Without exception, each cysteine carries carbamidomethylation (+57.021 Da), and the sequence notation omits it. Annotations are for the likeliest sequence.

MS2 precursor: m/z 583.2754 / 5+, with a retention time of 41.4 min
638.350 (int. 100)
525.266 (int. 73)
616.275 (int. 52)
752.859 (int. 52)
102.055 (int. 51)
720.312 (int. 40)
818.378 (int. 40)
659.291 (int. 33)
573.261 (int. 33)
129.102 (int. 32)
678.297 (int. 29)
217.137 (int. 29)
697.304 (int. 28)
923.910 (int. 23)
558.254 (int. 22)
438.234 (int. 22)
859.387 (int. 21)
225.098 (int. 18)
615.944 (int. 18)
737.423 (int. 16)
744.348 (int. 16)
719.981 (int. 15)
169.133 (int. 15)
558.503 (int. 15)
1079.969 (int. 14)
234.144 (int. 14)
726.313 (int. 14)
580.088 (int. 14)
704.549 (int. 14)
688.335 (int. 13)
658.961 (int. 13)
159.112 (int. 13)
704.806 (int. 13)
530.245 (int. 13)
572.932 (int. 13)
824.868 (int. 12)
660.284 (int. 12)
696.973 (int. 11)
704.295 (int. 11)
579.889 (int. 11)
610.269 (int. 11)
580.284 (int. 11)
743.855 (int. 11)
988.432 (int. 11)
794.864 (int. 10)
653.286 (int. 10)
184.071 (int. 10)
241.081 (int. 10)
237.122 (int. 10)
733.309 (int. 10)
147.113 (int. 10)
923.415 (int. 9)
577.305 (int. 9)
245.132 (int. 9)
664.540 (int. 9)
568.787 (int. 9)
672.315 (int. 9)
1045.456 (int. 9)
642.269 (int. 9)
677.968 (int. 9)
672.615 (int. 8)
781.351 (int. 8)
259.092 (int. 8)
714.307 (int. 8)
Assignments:
* 147.113 = y1 +K
* 234.144 = y2 +S
* 438.234 = y4 +GF
* 525.266 = y5 +S
* 638.350 = y6 +L
* 737.423 = y7 +V
* 225.098 = b2 +SH
* 572.932 = b15+++
* 923.415 = b16++ +E
* 615.944 = b16+++
* 658.961 = b17+++ +E
* 677.968 = b18+++ +G
* 696.973 = b19+++ +G
* 129.102 = y1-H2O
* 1079.969 = b20-NH3++
* 102.055 = imm(E)
Top hit: SHGGRKQGQHQQEEEEEGGSVLSGFSK
Assignment confidence: 90%
Modifications: none | Calculated monoisotopic mass: 2911.3445 Da | Share of listed intensity explained: 35% | Neutral mass: 2911.341 Da | Order not shown by the fragments: S1-H2, G3-E15, G24-F25

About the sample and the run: enzyme=trypsin. Instrument: Orbitrap Exploris 480 (fragmentation by HCD).